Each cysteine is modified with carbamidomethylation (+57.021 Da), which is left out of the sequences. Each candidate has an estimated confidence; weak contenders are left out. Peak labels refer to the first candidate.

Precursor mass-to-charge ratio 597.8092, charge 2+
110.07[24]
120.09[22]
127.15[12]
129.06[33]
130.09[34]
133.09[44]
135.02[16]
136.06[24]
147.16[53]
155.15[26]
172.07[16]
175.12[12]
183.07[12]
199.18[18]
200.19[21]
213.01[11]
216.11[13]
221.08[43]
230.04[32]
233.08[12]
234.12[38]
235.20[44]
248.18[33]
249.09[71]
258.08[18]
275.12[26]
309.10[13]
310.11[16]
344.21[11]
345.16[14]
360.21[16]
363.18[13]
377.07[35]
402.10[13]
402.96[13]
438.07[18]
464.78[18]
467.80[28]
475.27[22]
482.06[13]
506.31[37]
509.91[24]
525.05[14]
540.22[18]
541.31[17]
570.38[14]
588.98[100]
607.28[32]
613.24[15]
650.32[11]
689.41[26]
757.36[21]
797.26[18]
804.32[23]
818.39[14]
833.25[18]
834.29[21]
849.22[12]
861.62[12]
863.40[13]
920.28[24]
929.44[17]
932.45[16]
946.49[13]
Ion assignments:
mz,ion
588.98,prec-H2O++
249.09,b2
147.16,y1
221.08,a2
506.31,b4
377.07,b3
130.09,y1-NH3
129.06,y1-H2O
607.28,b5
689.41,y6
110.07,imm(H)
475.27,y4
834.29,b7
929.44,y8-NH3
360.21,b3-NH3
345.16,y6++
570.38,y5-H2O
818.39,y7
946.49,y8
344.21,y3-NH3
Match: (-17.03)-QHQETINTLK, 99%
Mods: cyclisation to pyroglutamate on the N-terminus | Mass error: -0.2 ppm | Intensity explained: 43% | Cleavages seen: 7 of 9 | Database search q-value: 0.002 | Measured neutral mass: 1193.604 Da | Residues whose order the peaks leave open: Q1-H2, T8-L9

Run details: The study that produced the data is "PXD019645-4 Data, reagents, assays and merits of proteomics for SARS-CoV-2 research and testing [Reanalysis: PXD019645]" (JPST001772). The digestion used trypsin. The instrument was Orbitrap Fusion Lumos. MS2 resolution: low (0.5 m/z tolerance).